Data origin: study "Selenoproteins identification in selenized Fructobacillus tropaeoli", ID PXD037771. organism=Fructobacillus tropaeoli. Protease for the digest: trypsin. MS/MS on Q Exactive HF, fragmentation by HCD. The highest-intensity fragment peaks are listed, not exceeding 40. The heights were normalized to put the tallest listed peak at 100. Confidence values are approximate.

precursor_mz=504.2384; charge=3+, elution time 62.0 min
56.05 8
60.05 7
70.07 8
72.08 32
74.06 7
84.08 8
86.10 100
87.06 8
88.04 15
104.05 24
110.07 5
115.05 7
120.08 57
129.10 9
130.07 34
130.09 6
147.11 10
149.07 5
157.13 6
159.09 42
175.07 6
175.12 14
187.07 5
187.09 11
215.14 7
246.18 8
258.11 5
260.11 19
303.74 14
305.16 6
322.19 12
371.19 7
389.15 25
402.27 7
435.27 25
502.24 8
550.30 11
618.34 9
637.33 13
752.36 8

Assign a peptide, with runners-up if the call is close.
MQELWADSDLFR
Probability correct: 99%

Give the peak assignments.
m/z 175.12: y1
m/z 322.19: y2
m/z 435.27: y3
m/z 550.30: y4
m/z 637.33: y5
m/z 752.36: y6
m/z 260.11: b2
m/z 389.15: b3
m/z 502.24: b4
m/z 305.16: y2-NH3
m/z 187.07: internal AD
m/z 258.11: internal QE
m/z 371.19: internal QEL
m/z 60.05: imm(S)
m/z 86.10: imm(L/I)
m/z 88.04: imm(D)
m/z 104.05: imm(M)
m/z 120.08: imm(F)
m/z 159.09: imm(W)

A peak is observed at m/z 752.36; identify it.
The peak at m/z 752.36 belongs to y6, i.e. the last 6 residues (DSDLFR), charge 1+.